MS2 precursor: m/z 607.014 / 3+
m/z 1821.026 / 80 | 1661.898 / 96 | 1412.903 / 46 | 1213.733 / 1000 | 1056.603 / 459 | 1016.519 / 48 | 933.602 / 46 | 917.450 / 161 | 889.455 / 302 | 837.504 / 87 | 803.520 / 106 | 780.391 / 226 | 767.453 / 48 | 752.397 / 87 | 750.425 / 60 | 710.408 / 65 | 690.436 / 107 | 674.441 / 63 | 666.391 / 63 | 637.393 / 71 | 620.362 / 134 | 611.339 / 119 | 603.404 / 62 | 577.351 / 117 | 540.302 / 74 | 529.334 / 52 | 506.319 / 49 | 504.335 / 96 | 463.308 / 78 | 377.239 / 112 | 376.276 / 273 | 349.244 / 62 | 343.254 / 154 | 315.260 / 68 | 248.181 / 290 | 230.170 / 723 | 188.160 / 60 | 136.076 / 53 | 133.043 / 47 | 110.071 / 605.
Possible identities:
1) [+229.1629]-IYNC[+57.0215]HVLLNSK[+229.1629] (0.99)
Mods: a TMT 6/10/11-plex tag on the N-terminus, carbamidomethylation on C4 and a TMT 6/10/11-plex tag on K11
Chemical formula: C76[13C]8H137N19[15N]2O21S
Monoisotopic mass: 1818.0228 Da
Explained intensity: 52%
Residues whose order the peaks leave open: none
Fragment annotation: H immonium (110.071); C(cam) immonium (133.043); Y immonium (136.076); cleaved tag (230.170); a1 (315.260); b1 (343.254); y1 (376.276); y2 (463.308); b2 (506.319); y3 (577.351); b3 (620.362); y4 (690.436); a4 (752.397); b4 (780.391); y5 (803.520); a5 (889.455); b5 (917.450); b6 (1016.519)

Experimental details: Species sampled: Homo sapiens. Conditions of this sample: material: esophageal biopsy; multiplexed: Barrett's esophagus, paired adjacent normal and non-Barrett's control biopsies. Proteins were subjected to digestion with trypsin. Acquired on Q Exactive HF-X. Multiply charged fragments may be listed at their singly charged m/z, since the data were charge-deconvoluted.